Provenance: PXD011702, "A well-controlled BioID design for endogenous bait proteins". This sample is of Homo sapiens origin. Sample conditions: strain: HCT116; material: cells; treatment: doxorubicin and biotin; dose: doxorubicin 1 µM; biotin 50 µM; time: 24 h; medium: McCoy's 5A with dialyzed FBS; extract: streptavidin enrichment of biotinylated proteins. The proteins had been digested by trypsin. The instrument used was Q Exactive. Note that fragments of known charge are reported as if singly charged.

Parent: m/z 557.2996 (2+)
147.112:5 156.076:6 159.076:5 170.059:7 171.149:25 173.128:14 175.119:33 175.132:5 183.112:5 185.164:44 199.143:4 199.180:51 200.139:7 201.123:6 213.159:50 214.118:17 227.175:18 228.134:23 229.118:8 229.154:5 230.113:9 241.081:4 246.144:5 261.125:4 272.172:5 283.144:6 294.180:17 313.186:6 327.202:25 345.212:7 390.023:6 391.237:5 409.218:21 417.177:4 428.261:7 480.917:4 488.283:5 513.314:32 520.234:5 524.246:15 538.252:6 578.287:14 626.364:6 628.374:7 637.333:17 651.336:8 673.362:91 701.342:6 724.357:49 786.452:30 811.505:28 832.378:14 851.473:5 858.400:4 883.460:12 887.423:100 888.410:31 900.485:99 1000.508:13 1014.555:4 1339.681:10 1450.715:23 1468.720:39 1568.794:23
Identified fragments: {"y1": 175.119, "a2": 199.180, "b2": 227.175, "y3": 409.218, "y4": 524.246, "y5": 637.333, "y6": 724.357, "y7": 887.423, "y8": 1000.508}
Potential peptides:
* LLYSIDAYR (99%)
Molecular formula: C52H80N12O15
Theoretical neutral mass: 1112.5866 Da
Bond coverage: 7 of 8
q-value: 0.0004
Termini: one end was not made by the enzyme
Order taken from the database: A7-Y8